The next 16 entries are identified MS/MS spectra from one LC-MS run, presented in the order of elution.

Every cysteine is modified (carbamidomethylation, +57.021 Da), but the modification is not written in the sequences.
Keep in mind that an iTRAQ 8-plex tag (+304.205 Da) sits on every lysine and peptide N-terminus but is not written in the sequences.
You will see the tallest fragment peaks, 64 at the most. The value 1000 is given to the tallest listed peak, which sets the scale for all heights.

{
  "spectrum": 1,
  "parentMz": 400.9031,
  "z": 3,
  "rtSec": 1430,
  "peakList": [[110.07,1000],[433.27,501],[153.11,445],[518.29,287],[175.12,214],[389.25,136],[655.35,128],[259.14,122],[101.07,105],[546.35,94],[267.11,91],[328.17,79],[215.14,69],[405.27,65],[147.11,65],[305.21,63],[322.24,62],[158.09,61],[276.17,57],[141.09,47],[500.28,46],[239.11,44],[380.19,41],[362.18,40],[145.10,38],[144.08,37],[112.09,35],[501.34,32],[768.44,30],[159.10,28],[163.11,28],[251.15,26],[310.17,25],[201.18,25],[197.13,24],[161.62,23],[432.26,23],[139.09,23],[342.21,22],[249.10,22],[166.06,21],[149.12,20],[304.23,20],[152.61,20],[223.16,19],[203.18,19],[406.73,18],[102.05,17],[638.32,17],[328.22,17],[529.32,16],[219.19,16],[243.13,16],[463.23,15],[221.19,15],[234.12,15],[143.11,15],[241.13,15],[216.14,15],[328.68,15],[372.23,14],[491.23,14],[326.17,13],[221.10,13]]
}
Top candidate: QLHEITR
P(correct): 0.99
Precursor error: -4.5 ppm
Interpreted peaks: {"immonium Q": 101.07, "immonium E": 102.05, "immonium H": 110.07, "immonium R-NH3": 112.09, "y1-NH3": 158.09, "y1": 175.12, "int(IT-H2O)": 197.13, "int(IT)": 215.14, "int(LH-CO)": 223.16, "int(HE-CO)": 239.11, "int(EI)": 243.13, "int(HE-H2O)": 249.10, "int(LH)": 251.15, "y2-NH3": 259.14, "int(HE)": 267.11, "y2": 276.17, "tag ion": 305.21, "y5++": 328.17, "b3++": 342.21, "int(LHE-H2O)": 362.18, "y3-NH3": 372.23, "int(LHE)": 380.19, "y3": 389.25, "a1": 405.27, "b4++": 406.73, "b1": 433.27, "y4-H2O": 500.28, "y4": 518.29, "b2-NH3": 529.32, "b2": 546.35, "y5-NH3": 638.32, "y5": 655.35, "y6": 768.44}

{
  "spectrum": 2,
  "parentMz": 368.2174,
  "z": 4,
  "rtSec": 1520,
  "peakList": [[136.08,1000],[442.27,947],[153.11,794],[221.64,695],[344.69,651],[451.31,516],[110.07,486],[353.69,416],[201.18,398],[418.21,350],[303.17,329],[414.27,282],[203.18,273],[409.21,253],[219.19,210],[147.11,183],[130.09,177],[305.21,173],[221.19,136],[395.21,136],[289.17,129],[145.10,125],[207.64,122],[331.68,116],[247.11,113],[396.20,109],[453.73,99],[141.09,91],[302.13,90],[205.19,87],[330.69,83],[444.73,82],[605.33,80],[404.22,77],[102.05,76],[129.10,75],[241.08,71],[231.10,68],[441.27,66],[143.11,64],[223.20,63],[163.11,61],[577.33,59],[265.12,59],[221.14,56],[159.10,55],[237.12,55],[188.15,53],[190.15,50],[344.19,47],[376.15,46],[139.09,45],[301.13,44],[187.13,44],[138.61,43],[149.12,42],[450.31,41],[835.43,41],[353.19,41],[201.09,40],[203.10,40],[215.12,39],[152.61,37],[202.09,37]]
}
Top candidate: HYTEAIK
P(correct): 0.98
Precursor error: -6.4 ppm
Interpreted peaks: {"immonium E": 102.05, "immonium H": 110.07, "immonium Y": 136.08, "int(EA)": 201.09, "int(TE-CO)": 203.10, "b1++": 221.64, "int(TE)": 231.10, "int(TEA)": 302.13, "b2++": 303.17, "tag ion": 305.21, "b3-H2O++": 344.69, "b3++": 353.69, "b4-H2O++": 409.21, "a1": 414.27, "b4++": 418.21, "b1": 442.27, "b5-H2O++": 444.73, "y1": 451.31, "b5++": 453.73, "a2": 577.33, "b2": 605.33, "b4": 835.43}

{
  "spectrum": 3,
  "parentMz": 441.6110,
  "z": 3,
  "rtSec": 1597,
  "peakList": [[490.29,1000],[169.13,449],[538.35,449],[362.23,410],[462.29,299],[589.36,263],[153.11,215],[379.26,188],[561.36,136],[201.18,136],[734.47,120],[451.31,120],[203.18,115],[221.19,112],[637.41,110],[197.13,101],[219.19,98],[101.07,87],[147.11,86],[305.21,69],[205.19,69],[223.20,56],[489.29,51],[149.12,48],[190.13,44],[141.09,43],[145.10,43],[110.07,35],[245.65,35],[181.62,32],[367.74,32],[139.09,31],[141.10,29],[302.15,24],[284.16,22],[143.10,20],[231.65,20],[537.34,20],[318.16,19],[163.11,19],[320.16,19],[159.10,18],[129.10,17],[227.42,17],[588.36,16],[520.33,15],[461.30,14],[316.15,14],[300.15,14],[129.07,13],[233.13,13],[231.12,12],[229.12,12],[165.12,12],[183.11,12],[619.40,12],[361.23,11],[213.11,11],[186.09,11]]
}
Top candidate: GQVPVSK
P(correct): 0.99
Precursor error: -5.1 ppm
Interpreted peaks: {"immonium Q": 101.07, "int(VP-CO)": 169.13, "int(VP)": 197.13, "int(PVS)": 284.16, "tag ion": 305.21, "b1": 362.23, "y4++": 367.74, "y1": 451.31, "a2": 462.29, "b2": 490.29, "y2-H2O": 520.33, "y2": 538.35, "a3": 561.36, "b3": 589.36, "y3-H2O": 619.40, "y3": 637.41, "y4": 734.47}

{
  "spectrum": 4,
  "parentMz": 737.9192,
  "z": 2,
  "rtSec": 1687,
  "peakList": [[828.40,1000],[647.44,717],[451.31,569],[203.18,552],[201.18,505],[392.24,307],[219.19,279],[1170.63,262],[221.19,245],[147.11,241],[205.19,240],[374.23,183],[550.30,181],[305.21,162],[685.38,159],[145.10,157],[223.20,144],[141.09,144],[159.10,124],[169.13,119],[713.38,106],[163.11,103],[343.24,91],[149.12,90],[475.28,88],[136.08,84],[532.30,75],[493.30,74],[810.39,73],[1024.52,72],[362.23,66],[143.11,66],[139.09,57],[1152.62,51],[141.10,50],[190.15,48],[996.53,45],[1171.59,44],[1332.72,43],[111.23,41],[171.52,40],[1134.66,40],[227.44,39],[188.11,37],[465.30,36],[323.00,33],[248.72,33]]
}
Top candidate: STGYDPVK
P(correct): 0.98
Precursor error: -3.4 ppm
Interpreted peaks: {"immonium Y": 136.08, "b1": 392.24, "y1": 451.31, "a2": 465.30, "b2-H2O": 475.28, "b2": 493.30, "b3-H2O": 532.30, "b3": 550.30, "y3": 647.44, "a4": 685.38, "b4": 713.38, "b5-H2O": 810.39, "b5": 828.40, "b7": 1024.52}

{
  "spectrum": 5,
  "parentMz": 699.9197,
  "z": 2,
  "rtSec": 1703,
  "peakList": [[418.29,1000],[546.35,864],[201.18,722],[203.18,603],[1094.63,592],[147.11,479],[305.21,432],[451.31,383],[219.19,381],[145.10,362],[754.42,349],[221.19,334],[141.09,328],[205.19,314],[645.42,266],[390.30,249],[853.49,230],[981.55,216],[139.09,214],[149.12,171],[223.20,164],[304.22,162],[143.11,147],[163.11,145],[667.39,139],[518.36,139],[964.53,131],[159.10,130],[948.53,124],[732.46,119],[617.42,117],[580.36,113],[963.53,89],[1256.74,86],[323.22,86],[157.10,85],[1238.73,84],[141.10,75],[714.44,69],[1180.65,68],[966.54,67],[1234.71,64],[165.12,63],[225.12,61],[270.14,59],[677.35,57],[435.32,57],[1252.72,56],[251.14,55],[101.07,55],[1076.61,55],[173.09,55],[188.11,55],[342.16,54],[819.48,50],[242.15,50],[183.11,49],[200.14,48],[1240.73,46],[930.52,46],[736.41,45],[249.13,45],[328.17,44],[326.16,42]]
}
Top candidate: IQVSSEK
P(correct): 0.99
Precursor error: -6.5 ppm
Interpreted peaks: {"immonium Q": 101.07, "a1": 390.30, "b1": 418.29, "y1": 451.31, "a2": 518.36, "b2": 546.35, "y2": 580.36, "a3": 617.42, "b3": 645.42, "y3": 667.39, "b4-H2O": 714.44, "b4": 732.46, "y4-H2O": 736.41, "y4": 754.42, "b5": 819.48, "y5": 853.49, "b6-H2O": 930.52, "b6": 948.53, "y6-H2O": 963.53, "y6-NH3": 964.53, "y6": 981.55}

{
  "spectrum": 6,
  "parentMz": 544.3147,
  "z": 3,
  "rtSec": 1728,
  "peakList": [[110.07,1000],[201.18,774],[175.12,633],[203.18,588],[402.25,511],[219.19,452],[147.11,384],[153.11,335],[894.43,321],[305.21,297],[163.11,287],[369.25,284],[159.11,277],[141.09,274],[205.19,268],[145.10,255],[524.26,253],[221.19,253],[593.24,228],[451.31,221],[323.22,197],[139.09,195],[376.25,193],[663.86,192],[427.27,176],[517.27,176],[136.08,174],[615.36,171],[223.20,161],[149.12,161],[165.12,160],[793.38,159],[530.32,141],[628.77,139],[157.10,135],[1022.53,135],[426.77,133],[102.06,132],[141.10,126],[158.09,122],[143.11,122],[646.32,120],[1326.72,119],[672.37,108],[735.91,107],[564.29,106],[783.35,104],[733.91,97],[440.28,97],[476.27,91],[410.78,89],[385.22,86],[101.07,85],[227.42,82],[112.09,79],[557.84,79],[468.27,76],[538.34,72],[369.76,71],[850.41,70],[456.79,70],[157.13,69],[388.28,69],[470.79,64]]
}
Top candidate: KTFEDNIR
P(correct): 0.99
Precursor error: -4.7 ppm
Interpreted peaks: {"immonium E": 102.06, "immonium R-NH3": 112.09, "y1-NH3": 158.09, "y1": 175.12, "b1++": 369.25, "y3-NH3": 385.22, "y3": 402.25, "b2-H2O++": 410.78, "y4": 517.27, "b4++": 557.84, "b5++": 615.36, "y5": 646.32, "b6-NH3++": 663.86, "b6++": 672.37, "y6": 793.38, "y7": 894.43, "b6-NH3": 1326.72}

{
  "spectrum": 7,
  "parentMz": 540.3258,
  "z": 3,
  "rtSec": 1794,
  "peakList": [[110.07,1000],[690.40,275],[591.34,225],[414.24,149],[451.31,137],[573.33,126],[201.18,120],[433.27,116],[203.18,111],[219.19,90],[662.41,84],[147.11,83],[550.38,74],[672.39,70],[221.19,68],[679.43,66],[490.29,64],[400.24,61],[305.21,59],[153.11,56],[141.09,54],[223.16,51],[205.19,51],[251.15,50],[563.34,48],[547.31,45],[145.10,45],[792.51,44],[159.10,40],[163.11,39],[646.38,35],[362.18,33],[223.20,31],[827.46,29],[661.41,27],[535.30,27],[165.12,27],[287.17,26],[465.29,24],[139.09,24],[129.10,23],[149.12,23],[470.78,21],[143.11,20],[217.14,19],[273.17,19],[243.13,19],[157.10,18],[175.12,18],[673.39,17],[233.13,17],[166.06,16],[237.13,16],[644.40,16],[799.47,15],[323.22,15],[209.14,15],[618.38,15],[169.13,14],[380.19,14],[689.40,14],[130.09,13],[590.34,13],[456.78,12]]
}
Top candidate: QGTVHLEVK
P(correct): 0.99
Precursor error: -6.7 ppm
Interpreted peaks: {"immonium H": 110.07, "int(VH-CO)": 209.14, "int(HL-CO)": 223.16, "int(VH)": 237.13, "int(LE)": 243.13, "int(HL)": 251.15, "tag ion": 305.21, "int(HLE-H2O)": 362.18, "int(HLE)": 380.19, "b5++": 414.24, "b1": 433.27, "y1": 451.31, "y5-NH3++": 456.78, "y5++": 465.29, "b6++": 470.78, "b2": 490.29, "b7++": 535.30, "y2": 550.38, "a3": 563.34, "b3-H2O": 573.33, "b3": 591.34, "y3-H2O": 661.41, "a4": 662.41, "b4-H2O": 672.39, "y3": 679.43, "b4": 690.40, "y4": 792.51, "a5": 799.47, "b5": 827.46}

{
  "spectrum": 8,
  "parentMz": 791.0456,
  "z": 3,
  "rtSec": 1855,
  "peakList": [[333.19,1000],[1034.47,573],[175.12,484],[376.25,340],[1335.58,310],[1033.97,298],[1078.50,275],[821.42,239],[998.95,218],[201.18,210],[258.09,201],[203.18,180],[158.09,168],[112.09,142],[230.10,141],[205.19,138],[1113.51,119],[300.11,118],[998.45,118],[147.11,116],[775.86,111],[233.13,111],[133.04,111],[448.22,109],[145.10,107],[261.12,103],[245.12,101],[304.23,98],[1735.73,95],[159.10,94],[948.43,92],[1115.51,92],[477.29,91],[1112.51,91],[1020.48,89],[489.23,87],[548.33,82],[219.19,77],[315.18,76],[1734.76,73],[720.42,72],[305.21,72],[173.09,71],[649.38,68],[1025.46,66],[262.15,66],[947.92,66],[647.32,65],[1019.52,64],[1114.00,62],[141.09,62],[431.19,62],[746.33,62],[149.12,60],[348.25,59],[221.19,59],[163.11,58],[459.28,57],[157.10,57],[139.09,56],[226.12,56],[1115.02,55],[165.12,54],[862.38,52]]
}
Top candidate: ATATACRPCPCPYIDASR
P(correct): 0.99
Precursor error: -1.5 ppm
Interpreted peaks: {"immonium R-NH3": 112.09, "immonium C(cam)": 133.04, "y1-NH3": 158.09, "int(TA)": 173.09, "y1": 175.12, "int(PC-CO)": 230.10, "int(PY-CO)": 233.13, "y2-NH3": 245.12, "int(PC)": 258.09, "int(PY)": 261.12, "y2": 262.15, "y3-H2O": 315.18, "y3": 333.19, "a1": 348.25, "b1": 376.25, "y4-NH3": 431.19, "y4": 448.22, "b2-H2O": 459.28, "b2": 477.29, "int(PYID)": 489.23, "b3": 548.33, "b9++": 647.32, "b4": 649.38, "b5": 720.42, "b11++": 775.86, "y7": 821.42, "y16++": 947.92, "y16++ M+1": 948.43, "y17++": 998.45, "y17++ M+1": 998.95, "b7-NH3": 1019.52, "y9": 1078.50, "y11": 1335.58}

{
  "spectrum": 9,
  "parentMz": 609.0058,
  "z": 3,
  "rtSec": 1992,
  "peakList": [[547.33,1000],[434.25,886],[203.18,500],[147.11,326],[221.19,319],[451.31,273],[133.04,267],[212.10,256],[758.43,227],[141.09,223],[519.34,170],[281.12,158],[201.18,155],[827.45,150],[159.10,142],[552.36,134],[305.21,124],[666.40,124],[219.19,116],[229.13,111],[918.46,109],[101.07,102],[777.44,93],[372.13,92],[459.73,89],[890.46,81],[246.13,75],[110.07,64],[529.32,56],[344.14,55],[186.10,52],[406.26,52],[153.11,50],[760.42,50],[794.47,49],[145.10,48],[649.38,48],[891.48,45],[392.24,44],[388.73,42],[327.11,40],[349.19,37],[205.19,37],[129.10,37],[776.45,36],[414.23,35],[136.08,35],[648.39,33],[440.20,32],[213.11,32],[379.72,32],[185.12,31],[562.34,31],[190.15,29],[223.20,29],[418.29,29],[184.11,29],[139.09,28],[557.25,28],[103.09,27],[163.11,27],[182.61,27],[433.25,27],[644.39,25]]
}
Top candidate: ELPNCIQNTK
P(correct): 0.99
Precursor error: -3.8 ppm
Interpreted peaks: {"immonium Q": 101.07, "immonium C(cam)": 133.04, "int(PN)": 212.10, "tag ion": 305.21, "y4-H2O++": 388.73, "a1": 406.26, "b1": 434.25, "y1": 451.31, "a2": 519.34, "b2-H2O": 529.32, "b2": 547.33, "y2": 552.36, "b3": 644.39, "y3-H2O": 648.39, "y3-NH3": 649.38, "y3": 666.40, "b4": 758.43, "y4-H2O": 776.45, "y4-NH3": 777.44, "y4": 794.47, "a5": 890.46, "b5": 918.46}

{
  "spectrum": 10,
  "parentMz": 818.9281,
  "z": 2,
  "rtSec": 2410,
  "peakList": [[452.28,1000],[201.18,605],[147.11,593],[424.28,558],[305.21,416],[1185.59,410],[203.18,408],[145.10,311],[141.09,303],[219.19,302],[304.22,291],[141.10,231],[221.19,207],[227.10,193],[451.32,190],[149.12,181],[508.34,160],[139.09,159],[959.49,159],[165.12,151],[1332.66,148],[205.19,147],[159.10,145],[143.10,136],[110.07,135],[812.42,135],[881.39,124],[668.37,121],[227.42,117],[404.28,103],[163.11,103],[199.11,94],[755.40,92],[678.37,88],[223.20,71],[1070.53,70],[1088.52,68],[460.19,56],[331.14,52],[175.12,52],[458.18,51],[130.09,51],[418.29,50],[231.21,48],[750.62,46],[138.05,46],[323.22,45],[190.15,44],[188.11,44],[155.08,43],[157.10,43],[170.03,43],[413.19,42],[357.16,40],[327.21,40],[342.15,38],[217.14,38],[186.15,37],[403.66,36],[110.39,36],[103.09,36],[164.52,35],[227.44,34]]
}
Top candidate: FPEFGSCGK
P(correct): 0.99
Precursor error: -7.6 ppm
Interpreted peaks: {"a1": 424.28, "y1": 451.32, "b1": 452.28, "y2": 508.34, "y3": 668.37, "b3": 678.37, "y4": 755.40, "y5": 812.42, "y6": 959.49, "y7-H2O": 1070.53, "y7": 1088.52, "y8": 1185.59}

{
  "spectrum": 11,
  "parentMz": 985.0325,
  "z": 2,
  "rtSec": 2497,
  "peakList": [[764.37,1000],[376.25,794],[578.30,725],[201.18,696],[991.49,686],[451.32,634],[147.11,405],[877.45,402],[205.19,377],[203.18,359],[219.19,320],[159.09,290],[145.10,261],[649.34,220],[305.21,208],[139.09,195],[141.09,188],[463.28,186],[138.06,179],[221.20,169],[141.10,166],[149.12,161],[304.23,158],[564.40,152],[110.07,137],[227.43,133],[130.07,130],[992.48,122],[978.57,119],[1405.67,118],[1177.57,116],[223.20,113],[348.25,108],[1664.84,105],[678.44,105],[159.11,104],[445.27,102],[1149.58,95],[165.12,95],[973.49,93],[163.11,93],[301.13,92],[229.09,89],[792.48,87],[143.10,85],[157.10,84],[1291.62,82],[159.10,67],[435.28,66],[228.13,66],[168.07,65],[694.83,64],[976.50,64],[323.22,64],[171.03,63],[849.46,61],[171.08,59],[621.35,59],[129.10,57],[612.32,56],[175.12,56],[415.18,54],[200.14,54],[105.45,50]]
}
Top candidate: ASDADLNWNNLK
P(correct): 0.99
Precursor error: -1.1 ppm
Interpreted peaks: {"immonium W": 159.09, "int(LN-CO)": 200.14, "int(LN)": 228.13, "int(NN)": 229.09, "int(NW)": 301.13, "tag ion": 305.21, "a1": 348.25, "b1": 376.25, "int(DADL)": 415.18, "a2": 435.28, "b2-H2O": 445.27, "y1": 451.32, "b2": 463.28, "y2": 564.40, "b3": 578.30, "a4": 621.35, "b4": 649.34, "y3": 678.44, "b5": 764.37, "y4": 792.48, "b6": 877.45, "b7-H2O": 973.49, "y5": 978.57, "b7": 991.49, "a8": 1149.58, "b8": 1177.57, "b9": 1291.62}

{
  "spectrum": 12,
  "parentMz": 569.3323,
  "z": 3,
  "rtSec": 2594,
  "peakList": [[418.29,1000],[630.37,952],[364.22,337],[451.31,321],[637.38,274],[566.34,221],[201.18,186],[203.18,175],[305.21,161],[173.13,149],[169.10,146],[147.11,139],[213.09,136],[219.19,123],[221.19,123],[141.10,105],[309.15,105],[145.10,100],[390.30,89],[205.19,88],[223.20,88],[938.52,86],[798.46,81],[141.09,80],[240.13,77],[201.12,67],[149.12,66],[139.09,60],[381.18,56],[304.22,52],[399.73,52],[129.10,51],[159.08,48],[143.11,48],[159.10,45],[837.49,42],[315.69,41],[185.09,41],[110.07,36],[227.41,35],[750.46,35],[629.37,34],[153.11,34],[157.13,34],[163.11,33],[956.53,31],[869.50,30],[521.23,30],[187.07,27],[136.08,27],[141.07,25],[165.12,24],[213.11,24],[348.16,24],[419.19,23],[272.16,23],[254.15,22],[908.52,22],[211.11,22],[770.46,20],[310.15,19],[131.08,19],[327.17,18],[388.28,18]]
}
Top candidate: LPDPAASLADK
P(correct): 0.99
Precursor error: -7.1 ppm
Interpreted peaks: {"int(AS-CO)": 131.08, "int(AS-H2O)": 141.07, "int(PA-CO)": 141.10, "int(AS)": 159.08, "int(PA)": 169.10, "int(SL-CO)": 173.13, "int(PD-CO)": 185.09, "int(AD)": 187.07, "int(SL)": 201.12, "int(PD)": 213.09, "int(PAA)": 240.13, "int(ASL-H2O)": 254.15, "int(ASL)": 272.16, "tag ion": 305.21, "int(PDPA)": 381.18, "a1": 390.30, "b1": 418.29, "y1": 451.31, "y2": 566.34, "b3": 630.37, "y3": 637.38, "y4": 750.46, "a5": 770.46, "b5": 798.46, "y5": 837.49, "b6": 869.50, "y6": 908.52, "b7-H2O": 938.52, "b7": 956.53}

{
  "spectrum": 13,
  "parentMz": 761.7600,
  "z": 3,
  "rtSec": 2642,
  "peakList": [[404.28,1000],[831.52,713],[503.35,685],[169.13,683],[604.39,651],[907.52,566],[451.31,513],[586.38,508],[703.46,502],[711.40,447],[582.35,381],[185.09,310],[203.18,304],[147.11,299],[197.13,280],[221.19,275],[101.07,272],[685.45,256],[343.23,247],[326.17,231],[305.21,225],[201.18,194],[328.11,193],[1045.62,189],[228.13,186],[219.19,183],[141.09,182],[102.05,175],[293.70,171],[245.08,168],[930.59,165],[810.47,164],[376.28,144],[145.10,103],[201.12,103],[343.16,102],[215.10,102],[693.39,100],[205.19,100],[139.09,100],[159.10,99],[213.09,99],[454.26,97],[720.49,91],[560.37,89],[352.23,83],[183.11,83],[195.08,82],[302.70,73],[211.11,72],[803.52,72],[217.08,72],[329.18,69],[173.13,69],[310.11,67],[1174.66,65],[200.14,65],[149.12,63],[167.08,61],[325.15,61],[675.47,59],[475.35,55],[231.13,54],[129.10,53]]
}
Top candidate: VVTVQVDETTPVEMK
P(correct): 0.99
Precursor error: -3.1 ppm
Interpreted peaks: {"immonium Q": 101.07, "immonium E": 102.05, "int(PV-CO)": 169.13, "int(VT-CO)": 173.13, "int(VT-H2O)": 183.11, "int(PV)": 197.13, "int(VQ-CO)": 200.14, "int(VT)": 201.12, "int(VD)": 215.10, "int(DE-CO)": 217.08, "int(VQ)": 228.13, "int(DE)": 245.08, "int(TVQ)": 329.18, "a1": 376.28, "b1": 404.28, "y1": 451.31, "y5++": 454.26, "a2": 475.35, "b2": 503.35, "y2": 582.35, "b3-H2O": 586.38, "b3": 604.39, "a4": 675.47, "b4-H2O": 685.45, "y3-H2O": 693.39, "b4": 703.46, "y3": 711.40, "a5": 803.52, "y4": 810.47, "b5": 831.52, "y5": 907.52, "b6": 930.59, "b7": 1045.62, "b8": 1174.66}

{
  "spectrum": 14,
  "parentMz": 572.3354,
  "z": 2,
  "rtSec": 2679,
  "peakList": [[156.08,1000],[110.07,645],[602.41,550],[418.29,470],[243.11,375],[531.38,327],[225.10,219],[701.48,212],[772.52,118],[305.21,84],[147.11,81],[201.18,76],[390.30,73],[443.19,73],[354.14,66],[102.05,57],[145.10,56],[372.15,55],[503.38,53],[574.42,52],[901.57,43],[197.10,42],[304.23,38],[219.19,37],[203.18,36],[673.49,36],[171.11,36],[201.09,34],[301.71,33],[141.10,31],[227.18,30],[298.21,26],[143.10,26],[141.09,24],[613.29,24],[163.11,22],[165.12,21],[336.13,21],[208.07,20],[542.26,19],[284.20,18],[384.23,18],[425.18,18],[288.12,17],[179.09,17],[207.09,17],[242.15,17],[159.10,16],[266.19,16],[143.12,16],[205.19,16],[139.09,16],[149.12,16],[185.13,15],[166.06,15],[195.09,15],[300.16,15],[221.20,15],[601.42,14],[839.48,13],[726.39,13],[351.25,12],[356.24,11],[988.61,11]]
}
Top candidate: LLAVAESH
P(correct): 0.99
Precursor error: -3.5 ppm
Interpreted peaks: {"immonium E": 102.05, "immonium H": 110.07, "int(AV-CO)": 143.12, "y1": 156.08, "int(AV)": 171.11, "int(LA)": 185.13, "int(AE)": 201.09, "y2-H2O": 225.10, "int(AVA)": 242.15, "y2": 243.11, "int(LAV)": 284.20, "int(AES)": 288.12, "y3-H2O": 354.14, "y3": 372.15, "a1": 390.30, "b1": 418.29, "y4-H2O": 425.18, "y4": 443.19, "a2": 503.38, "b2": 531.38, "y5": 542.26, "a3": 574.42, "b3": 602.41, "y6": 613.29, "b4": 701.48, "y7": 726.39, "b5": 772.52, "b6": 901.57, "b7": 988.61}

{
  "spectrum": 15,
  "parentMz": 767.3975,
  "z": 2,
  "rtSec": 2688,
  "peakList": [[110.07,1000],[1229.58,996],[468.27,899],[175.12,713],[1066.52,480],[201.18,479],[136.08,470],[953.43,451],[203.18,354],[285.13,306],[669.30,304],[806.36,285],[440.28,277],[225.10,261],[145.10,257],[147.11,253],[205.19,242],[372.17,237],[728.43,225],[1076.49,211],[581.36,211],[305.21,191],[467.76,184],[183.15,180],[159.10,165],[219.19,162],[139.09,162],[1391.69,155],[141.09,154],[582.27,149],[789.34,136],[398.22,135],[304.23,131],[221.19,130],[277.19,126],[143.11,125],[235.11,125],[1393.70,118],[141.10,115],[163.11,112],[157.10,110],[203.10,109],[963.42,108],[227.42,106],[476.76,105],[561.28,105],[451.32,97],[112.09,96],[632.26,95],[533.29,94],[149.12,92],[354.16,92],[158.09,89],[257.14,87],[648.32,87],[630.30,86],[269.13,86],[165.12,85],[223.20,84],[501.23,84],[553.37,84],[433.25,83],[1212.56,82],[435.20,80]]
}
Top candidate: YIFHSFMER
P(correct): 0.99
Precursor error: +3.4 ppm
Interpreted peaks: {"immonium H": 110.07, "immonium R-NH3": 112.09, "immonium Y": 136.08, "y1-NH3": 158.09, "y1": 175.12, "int(HS)": 225.10, "int(SF)": 235.11, "int(FH-CO)": 257.14, "int(FH)": 285.13, "int(FHS-H2O)": 354.16, "int(FHS)": 372.17, "int(IFH)": 398.22, "b4++": 433.25, "y3": 435.20, "a1": 440.28, "b5-H2O++": 467.76, "b1": 468.27, "b5++": 476.76, "a2": 553.37, "b2": 581.36, "y4": 582.27, "y5": 669.30, "b3": 728.43, "y6-NH3": 789.34, "y6": 806.36, "y7": 953.43, "y8": 1066.52}

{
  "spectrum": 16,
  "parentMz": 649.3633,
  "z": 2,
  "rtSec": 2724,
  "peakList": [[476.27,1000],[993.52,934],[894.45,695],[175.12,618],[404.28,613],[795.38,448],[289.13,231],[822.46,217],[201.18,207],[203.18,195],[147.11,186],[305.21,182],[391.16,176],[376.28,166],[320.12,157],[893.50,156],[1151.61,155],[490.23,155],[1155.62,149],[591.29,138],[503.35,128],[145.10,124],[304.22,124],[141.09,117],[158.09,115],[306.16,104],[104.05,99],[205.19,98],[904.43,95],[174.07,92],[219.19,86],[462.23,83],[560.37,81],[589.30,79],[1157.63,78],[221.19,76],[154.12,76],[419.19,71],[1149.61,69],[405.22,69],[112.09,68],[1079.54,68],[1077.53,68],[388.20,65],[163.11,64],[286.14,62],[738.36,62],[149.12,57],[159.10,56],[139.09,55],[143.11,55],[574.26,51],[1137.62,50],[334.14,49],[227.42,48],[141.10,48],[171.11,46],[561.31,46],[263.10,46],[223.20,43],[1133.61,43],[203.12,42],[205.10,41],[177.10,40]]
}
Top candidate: VVGFDAVMR
P(correct): 0.99
Precursor error: -3.6 ppm
Interpreted peaks: {"immonium M": 104.05, "immonium R-NH3": 112.09, "y1-NH3": 158.09, "int(AV)": 171.11, "y1": 175.12, "int(GF-CO)": 177.10, "int(GF)": 205.10, "int(FD)": 263.10, "int(DAV)": 286.14, "y2-NH3": 289.13, "y2": 306.16, "int(GFD)": 320.12, "int(FDA)": 334.14, "a1": 376.28, "y3-NH3": 388.20, "int(GFDA)": 391.16, "b1": 404.28, "y3": 405.22, "int(VGFD)": 419.19, "y4": 476.27, "b2": 503.35, "b3": 560.37, "y5-NH3": 574.26, "y5": 591.29, "y6": 738.36, "y7": 795.38, "b5": 822.46, "b6": 893.50, "y8": 894.45}

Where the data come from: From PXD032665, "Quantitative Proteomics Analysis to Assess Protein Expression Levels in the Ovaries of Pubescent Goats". The sample was sourced from Capra hircus. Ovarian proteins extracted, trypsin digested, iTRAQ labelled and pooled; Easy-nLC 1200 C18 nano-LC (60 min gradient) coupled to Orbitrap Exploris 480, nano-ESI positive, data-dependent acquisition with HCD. The sample: strain: Anhui white goat; material: ovary; itraq mix: prepubertal and pubertal ovaries. Proteolysis: trypsin.